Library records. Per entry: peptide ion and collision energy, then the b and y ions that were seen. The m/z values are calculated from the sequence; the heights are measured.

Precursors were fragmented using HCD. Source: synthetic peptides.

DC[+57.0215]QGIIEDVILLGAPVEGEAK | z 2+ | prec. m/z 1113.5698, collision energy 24
218.150	33	y2+
276.065	27	b2+
404.123	28	b3+
404.214	74	y4+
461.145	168	b4+
533.257	73	y5+
574.229	225	b5+
687.313	130	b6+
729.378	519	y7+
800.415	237	y8+
816.356	73	b7+
857.436	999	y9+
931.383	49	b8+
970.520	307	y10+
1030.451	226	b9+
1083.604	379	y11+
1143.535	230	b10+
1196.688	200	y12+
1256.619	206	b11+
1295.757	47	y13+
1369.703	192	b12+
1410.784	135	y14+
1426.725	86	b13+
1497.762	68	b14+
1539.826	128	y15+
1652.911	168	y16+

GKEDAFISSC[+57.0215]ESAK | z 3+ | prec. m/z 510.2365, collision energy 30
147.113	105	y1+
186.124	61	b2+
218.150	34	y2+
297.631	10	y5++
305.182	98	y3+
315.166	24	b3+
324.653	29	b6++
341.147	42	y6++
384.663	52	y7++
424.711	11	b8++
430.193	75	b4+
434.225	78	y4+
501.230	140	b5+
594.255	216	y5+
648.299	676	b6+
681.287	324	y6+
761.383	89	b7+
768.319	999	y7+
848.415	9	b8+
881.403	93	y8+

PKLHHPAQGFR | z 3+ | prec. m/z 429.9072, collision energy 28
175.119	256	y1+
226.155	144	b2+
307.182	277	b5++
338.182	878	y6++
379.209	175	y3+
406.712	372	y7++
475.241	233	y8++
507.267	404	y4+
531.783	612	y9++
578.305	307	y5+
595.831	561	y10++
613.357	229	b5+
675.357	999	y6+
812.416	270	y7+